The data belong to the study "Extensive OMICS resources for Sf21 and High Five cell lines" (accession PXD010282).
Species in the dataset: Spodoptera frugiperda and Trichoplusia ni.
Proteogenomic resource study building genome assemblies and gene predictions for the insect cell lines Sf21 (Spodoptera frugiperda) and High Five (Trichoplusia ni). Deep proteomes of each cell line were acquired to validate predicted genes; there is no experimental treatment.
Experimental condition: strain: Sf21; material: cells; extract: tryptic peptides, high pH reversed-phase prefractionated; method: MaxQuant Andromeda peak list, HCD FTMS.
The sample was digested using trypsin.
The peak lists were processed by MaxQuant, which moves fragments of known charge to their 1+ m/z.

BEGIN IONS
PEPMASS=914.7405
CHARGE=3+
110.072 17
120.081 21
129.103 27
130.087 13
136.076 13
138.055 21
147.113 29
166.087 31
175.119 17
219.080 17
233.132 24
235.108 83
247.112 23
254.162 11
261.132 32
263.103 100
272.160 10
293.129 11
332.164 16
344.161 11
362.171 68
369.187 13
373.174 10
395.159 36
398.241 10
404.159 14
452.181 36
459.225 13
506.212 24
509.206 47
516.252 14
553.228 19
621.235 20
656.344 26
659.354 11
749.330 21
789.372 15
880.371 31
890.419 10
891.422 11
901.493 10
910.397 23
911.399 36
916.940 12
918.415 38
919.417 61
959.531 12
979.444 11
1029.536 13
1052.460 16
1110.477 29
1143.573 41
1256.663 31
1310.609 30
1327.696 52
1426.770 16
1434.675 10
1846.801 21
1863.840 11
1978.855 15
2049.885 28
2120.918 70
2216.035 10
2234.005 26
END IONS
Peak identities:
- 147.113: y(1)
- 506.212: y(4)
- 621.235: y(5)
- 749.330: y(6)
- 880.371: y(7)
- 979.444: y(8)
- 1110.477: y(9)
- 1310.609: y(11)
- 1863.840: y(16)
- 1978.855: y(17)
- 2049.885: y(18)
- 2120.918: y(19)
- 2234.005: y(20)
- 263.103: b(2)
- 362.171: b(3)
- 509.206: b(4)
- 129.103: y(1)-H2O
- 130.087: y(1)-NH3
- 373.174: y(3)-H2O
- 1846.801: y(16)-NH3
- 1052.460: y(19)-NH3^2
- 344.161: b(3)-H2O
- 235.108: a(2)
- 247.112: int. VM(ox)
- 332.164: int. M(ox)IA
- 110.072: immonium H
- 120.081: immonium F
Assignment: DFVM(ox)IAADQSNSHSIMVMKDDEDK
ID confidence: 0.99
Modified residues: oxidation on M4 | Elemental formula: C113H180N30O43S3 | Theoretical neutral mass: 2741.1983 Da | Bond coverage: 15 of 23 | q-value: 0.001 | Protein: Proteasome subunit beta (LOC118281880, A0A2H1VJ26) | Position in protein: 16-39 | Stretches of unproven order: D1-F2, Q9-H13, S14-I15, D21-D23